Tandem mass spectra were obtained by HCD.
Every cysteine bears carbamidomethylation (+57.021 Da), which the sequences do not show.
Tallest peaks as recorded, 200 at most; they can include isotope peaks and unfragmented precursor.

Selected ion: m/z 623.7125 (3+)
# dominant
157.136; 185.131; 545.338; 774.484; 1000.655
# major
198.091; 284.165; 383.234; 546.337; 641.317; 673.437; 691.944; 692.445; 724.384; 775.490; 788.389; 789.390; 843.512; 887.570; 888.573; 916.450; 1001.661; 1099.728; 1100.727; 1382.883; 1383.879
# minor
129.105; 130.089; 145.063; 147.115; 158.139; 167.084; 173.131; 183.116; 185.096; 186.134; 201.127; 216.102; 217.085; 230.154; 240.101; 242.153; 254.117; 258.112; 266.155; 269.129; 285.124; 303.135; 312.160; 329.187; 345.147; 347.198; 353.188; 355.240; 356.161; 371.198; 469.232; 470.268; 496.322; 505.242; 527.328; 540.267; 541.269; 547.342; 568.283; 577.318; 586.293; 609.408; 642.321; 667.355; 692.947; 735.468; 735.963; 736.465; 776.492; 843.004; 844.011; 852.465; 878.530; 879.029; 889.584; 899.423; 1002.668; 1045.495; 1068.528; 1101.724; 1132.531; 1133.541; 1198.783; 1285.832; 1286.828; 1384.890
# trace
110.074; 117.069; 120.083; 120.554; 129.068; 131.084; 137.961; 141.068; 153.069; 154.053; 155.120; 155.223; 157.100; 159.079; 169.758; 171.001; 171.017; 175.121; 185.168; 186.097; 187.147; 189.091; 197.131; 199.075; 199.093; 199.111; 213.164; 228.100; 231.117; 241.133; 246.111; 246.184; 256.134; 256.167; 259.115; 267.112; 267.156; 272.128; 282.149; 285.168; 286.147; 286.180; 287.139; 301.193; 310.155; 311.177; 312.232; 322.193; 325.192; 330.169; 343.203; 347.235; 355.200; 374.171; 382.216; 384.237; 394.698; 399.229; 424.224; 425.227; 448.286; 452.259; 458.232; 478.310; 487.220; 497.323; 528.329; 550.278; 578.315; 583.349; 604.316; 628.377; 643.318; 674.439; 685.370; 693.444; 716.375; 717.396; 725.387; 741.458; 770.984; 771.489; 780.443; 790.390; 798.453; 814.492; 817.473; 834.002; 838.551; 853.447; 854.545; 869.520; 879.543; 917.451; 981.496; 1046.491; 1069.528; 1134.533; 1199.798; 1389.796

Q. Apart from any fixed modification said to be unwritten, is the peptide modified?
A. No, none.

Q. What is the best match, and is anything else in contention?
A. LAGSASPSVVLITKPTTVK [almost certain]

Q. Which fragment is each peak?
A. 157.136 (a2), 185.131 (b2), 1000.655 (y9), 774.484 (y7), 545.338 (y5), 887.570 (y8), 1099.728 (y10), 1100.727 (y10 isotope), 1382.883 (y13), 1001.661 (y9 isotope), 1383.879 (y13 isotope), 888.573 (y8 isotope), 691.944 (y13^2+), 284.165 (int. PSV), 692.445 (y13^2+ isotope), 198.091 (int. AGS-H2O), 843.512 (y17^2+ isotope), 383.234 (int. PSVV), 775.490 (y7 isotope), 673.437 (y6), 546.337 (y5 isotope), 843.004 (y17^2+), 1384.890 (y13 2nd isotope), 266.155 (int. PSV-H2O), 496.322 (int. PSVVL), 216.102 (int. AGS), 201.127 (int. TV), 1101.724 (y10 2nd isotope), 303.135 (int. GSAS), 242.153 (b3), 735.468 (y14^2+), 129.105 (y1-H2O), 1002.668 (y9 2nd isotope), 185.096 (int. SP), 1285.832 (y12), 735.963 (y14^2+ isotope), 692.947 (y13^2+ 2nd isotope), 173.131 (int. TV-CO), 167.084 (int. SP-H2O), 147.115 (y1), 186.134 (b2 isotope), 736.465 (y14^2+ 2nd isotope), 158.139 (a2 isotope), 145.063 (int. GS), 130.089 (y1-NH3), 230.154 (int. TK), 878.530 (y18^2+), 776.492 (y7 2nd isotope), 371.198 (int. SPSV), 1286.828 (y12 isotope), 254.117 (int. SPS-H2O), 547.342 (y5 2nd isotope), 844.011 (y17^2+ 2nd isotope), 879.029 (y18^2+ isotope), 183.116 (int. TV-H2O), 889.584 (y8 2nd isotope), 329.187 (b4), 609.408 (int. PSVVLI), 527.328 (y5-H2O), 129.068 (int. AG), 674.439 (y6 isotope), 770.984 (y15^2+), 159.079 (int. SA), 246.184 (y2), 311.177 (b4-H2O), 497.323 (int. PSVVL isotope), 399.229 (int. PTTV), 834.002 (y17-H2O^2+), 869.520 (y18-H2O^2+), 382.216 (b5-H2O), 301.193 (a4), 693.444 (y13^2+ 3rd isotope), 287.139 (int. AGSA), 285.168 (int. PSV isotope), 157.100 (int. SP-CO), 448.286 (y4), 185.168 (int. VL-CO), 384.237 (int. PSVV isotope), 286.180 (int. SVV), 814.492 (y16^2+), 272.128 (int. SPS), 771.489 (y15^2+ isotope), 528.329 (y5-H2O isotope), 246.111 (int. SAS), 347.235 (y3), 199.111 (int. PT), 131.084 (int. SA-CO), 228.100 (int. SAS-H2O), 267.156 (int. PSV-H2O isotope), 312.232 (int. VVL), 213.164 (int. VL), 256.134 (int. ASP), 199.093 (int. AGS-H2O isotope), 141.068 (int. SA-H2O), 117.069 (int. GS-CO)

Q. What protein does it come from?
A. C2 domain-containing protein 2 (C2CD2, Q9Y426), residues 219 to 237.

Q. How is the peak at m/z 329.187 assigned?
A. m/z 329.187, ion b4, the first 4 residues (LAGS), charge 1+.